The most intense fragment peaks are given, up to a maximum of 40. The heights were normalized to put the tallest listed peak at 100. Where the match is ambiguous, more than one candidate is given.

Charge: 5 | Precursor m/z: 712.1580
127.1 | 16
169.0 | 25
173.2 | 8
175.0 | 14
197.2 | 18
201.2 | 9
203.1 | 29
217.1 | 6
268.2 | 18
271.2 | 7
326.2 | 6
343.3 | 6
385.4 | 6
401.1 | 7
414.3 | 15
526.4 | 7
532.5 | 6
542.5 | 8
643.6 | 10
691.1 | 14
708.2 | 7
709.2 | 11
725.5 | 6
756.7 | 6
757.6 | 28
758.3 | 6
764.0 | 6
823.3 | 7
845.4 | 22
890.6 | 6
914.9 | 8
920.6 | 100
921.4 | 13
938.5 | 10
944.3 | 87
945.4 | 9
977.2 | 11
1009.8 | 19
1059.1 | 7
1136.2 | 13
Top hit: AMLSEPVAPEPMRAEPAPAMHHHDVVLTQAPAR
Confidence in the match: fairly confident, 90%
Other candidates: none close
Modifications: none
Monoisotopic mass: 3555.7537 Da
Cleavages seen: 10 of 32
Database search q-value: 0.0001
From protein: Cell division protein FtsZ (ftsZ, A0AAX3WBU7)
Location: 394-426
Species: Methylorubrum extorquens
Neutral mass: 3555.754 Da
Order not fixed by the main ion series: A1-M2, L3-E5, P9-A17, P18-L27, P31-R33
Peak annotations:
127.1 | 16 <?>
169.0 | 25 <?>
173.2 | 8 <?>
175.0 | 14 <y1 or a2>
197.2 | 18 <?>
201.2 | 9 <?>
203.1 | 29 <b2>
217.1 | 6 <?>
268.2 | 18 <?>
271.2 | 7 <?>
326.2 | 6 <y3-NH3>
343.3 | 6 <y3>
385.4 | 6 <b4-H2O>
401.1 | 7 <?>
414.3 | 15 <y4>
526.4 | 7 <?>
532.5 | 6 <b5>
542.5 | 8 <y5>
643.6 | 10 <y6>
691.1 | 14 <?>
708.2 | 7 <?>
709.2 | 11 <?>
725.5 | 6 <?>
756.7 | 6 <?>
757.6 | 28 <?>
758.3 | 6 <?>
764.0 | 6 <?>
823.3 | 7 <?>
845.4 | 22 <?>
890.6 | 6 <y16^2+>
914.9 | 8 <?>
920.6 | 100 <y25^3+>
921.4 | 13 <?>
938.5 | 10 <?>
944.3 | 87 <y26^3+>
945.4 | 9 <?>
977.2 | 11 <y27^3+>
1009.8 | 19 <?>
1059.1 | 7 <?>
1136.2 | 13 <?>

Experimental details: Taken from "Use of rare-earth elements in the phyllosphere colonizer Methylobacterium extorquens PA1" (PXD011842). The material is from Methylorubrum extorquens PA1. Proteins were digested with trypsin. Fragment spectra were generated by HCD and measured on Orbitrap Fusion. Fragment m/z values are accurate only to about 0.5.